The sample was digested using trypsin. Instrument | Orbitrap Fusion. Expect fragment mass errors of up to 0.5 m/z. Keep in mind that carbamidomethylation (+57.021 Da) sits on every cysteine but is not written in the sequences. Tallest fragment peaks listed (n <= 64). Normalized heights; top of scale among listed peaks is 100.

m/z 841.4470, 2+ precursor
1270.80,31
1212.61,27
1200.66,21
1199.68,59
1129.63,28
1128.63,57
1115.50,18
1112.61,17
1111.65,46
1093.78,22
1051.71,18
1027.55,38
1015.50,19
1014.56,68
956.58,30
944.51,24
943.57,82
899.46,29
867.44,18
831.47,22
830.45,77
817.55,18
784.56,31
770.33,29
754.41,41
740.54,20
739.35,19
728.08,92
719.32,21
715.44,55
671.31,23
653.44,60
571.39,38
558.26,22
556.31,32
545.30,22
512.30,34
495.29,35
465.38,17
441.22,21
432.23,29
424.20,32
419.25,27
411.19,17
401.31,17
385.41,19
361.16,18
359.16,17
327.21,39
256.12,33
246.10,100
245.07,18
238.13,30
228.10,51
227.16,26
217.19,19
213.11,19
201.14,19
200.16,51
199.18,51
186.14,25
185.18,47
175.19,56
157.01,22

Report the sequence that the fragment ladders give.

Precursor m/z = 841.4470, charge = 2+, neutral mass = 1680.879 Da.

y ladder as read from the C-terminus, with water plus a proton (19.018) as the base:
y1 175.19: +156.17 = R
y2 246.10: +70.91 = A
y3 361.16: +115.06 = D
y4 432.23: +71.07 = A
y5 545.30: +113.07 = L/I
y7 715.44: +170.14 = a gap that may be A + V, or G + L/I (this step gives no order)
y8 830.45: +115.01 = D
y9 943.57: +113.12 = L/I
y10 1014.56: +70.99 = A
y11 1128.63: +114.07 = N
y12 1199.68: +71.05 = A
y13 1270.80: +71.12 = A
Delta (MH+ - last y): 411.09 = a gap of unknown composition

We read the b series from the N-terminus, starting from a proton (1.007):
b2 228.10: +227.09 = a gap that may be A + R, or K/Q + V, or L/I + N (this step gives no order)
b(n) 739.35: +511.25 = a gap of unknown composition

Across the two ladders, b 228.10 to the complement of y 1270.80: 183.99 = a gap that may be A + L/I, or P + S (this step gives no order)

From these steps alone: [227.09][183.99]AANALD[170.14]LADAR. Read L as L or I.

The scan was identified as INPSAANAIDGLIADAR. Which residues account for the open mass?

IN weighs 227.127, for the gap of 227.09.
PS weighs 184.085, for the gap of 183.99.
GL weighs 170.106, for the gap of 170.14.
Whole peptide: calculated 1680.879 Da, measured 1680.879.

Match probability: 0.99
Peak labels: 175.19 is y1, 228.10 is b2, 246.10 is y2, 361.16 is y3, 432.23 is y4, 465.38 is b5-H2O, 545.30 is y5, 715.44 is y7, 728.08 is y15++, 739.35 is b8, 830.45 is y8, 831.47 is y8 isotope, 943.57 is y9, 944.51 is y9 isotope, 1014.56 is y10, 1015.50 is y10 isotope, 1128.63 is y11, 1129.63 is y11 isotope, 1199.68 is y12, 1200.66 is y12 isotope, 1270.80 is y13